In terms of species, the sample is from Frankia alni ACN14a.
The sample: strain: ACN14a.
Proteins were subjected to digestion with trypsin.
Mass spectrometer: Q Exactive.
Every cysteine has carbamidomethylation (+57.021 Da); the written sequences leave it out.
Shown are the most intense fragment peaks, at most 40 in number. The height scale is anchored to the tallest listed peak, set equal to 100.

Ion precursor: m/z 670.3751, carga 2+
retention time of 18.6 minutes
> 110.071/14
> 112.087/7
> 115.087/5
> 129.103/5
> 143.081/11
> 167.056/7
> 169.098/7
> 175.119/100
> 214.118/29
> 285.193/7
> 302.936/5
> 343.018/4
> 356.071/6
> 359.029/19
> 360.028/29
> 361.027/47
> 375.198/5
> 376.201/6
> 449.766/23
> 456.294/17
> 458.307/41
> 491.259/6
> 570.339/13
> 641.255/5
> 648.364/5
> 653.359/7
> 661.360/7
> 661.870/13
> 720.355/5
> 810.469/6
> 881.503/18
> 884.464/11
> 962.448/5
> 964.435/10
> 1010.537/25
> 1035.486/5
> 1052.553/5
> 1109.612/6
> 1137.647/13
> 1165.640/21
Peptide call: AAAVEATRNPAIR (99%)
Mods: none
Chemical formula: C56H98N20O18
Theoretical neutral mass: 1338.7368 Da
Error: -0.9 ppm
Explained intensity: 59%
Bonds covered: 8 of 12
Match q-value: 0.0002
Organism: Frankia alni
Residues the ladder does not order: V4-E5, A6-R8
Identified fragments:
> 110.071/14 = n/a
> 112.087/7 = Imm-R-NH3
> 115.087/5 = a2
> 129.103/5 = n/a
> 143.081/11 = b2
> 167.056/7 = n/a
> 169.098/7 = int PA
> 175.119/100 = y1
> 214.118/29 = b3
> 285.193/7 = n/a
> 302.936/5 = n/a
> 343.018/4 = n/a
> 356.071/6 = n/a
> 359.029/19 = n/a
> 360.028/29 = n/a
> 361.027/47 = n/a
> 375.198/5 = n/a
> 376.201/6 = n/a
> 449.766/23 = y8++
> 456.294/17 = y4
> 458.307/41 = n/a
> 491.259/6 = b10++
> 570.339/13 = y5
> 641.255/5 = n/a
> 648.364/5 = n/a
> 653.359/7 = n/a
> 661.360/7 = parent-H2O++
> 661.870/13 = parent-NH3++
> 720.355/5 = n/a
> 810.469/6 = y7-NH3
> 881.503/18 = y8-NH3
> 884.464/11 = b9
> 962.448/5 = n/a
> 964.435/10 = n/a
> 1010.537/25 = y9-NH3
> 1035.486/5 = n/a
> 1052.553/5 = b11
> 1109.612/6 = y10-NH3
> 1137.647/13 = a12
> 1165.640/21 = b12